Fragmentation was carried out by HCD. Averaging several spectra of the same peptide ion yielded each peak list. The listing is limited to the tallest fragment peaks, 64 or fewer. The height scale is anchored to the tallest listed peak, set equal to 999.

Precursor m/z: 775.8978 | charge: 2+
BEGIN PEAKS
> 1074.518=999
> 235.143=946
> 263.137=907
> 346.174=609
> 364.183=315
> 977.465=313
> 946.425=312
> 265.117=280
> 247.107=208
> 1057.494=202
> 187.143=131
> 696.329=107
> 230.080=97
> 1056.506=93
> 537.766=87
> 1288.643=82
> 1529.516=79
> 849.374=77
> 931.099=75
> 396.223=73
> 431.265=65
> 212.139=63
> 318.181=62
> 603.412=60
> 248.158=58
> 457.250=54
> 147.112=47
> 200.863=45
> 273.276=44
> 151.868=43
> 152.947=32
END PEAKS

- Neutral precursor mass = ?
  The neutral mass is 1549.781 Da, from (m/z − 1.00728) × 2.

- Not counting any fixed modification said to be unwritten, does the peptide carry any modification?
  Nope.

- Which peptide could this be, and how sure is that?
  VYTLPPSREEMTK
Confidence in the match: very high, 99%
Other contenders: none

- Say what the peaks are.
  147.112 y1+; 235.143 a2+; 247.107 internal YT-H2O; 248.158 y2+; 263.137 b2+; 265.117 internal YT; 346.174 b3-H2O+; 364.183 b3+; 537.766 y9++; 696.329 internal PPSREE; 977.465 y8+; 1056.506 y9-H2O+; 1057.494 y9-NH3+; 1074.518 y9+; 1288.643 y11+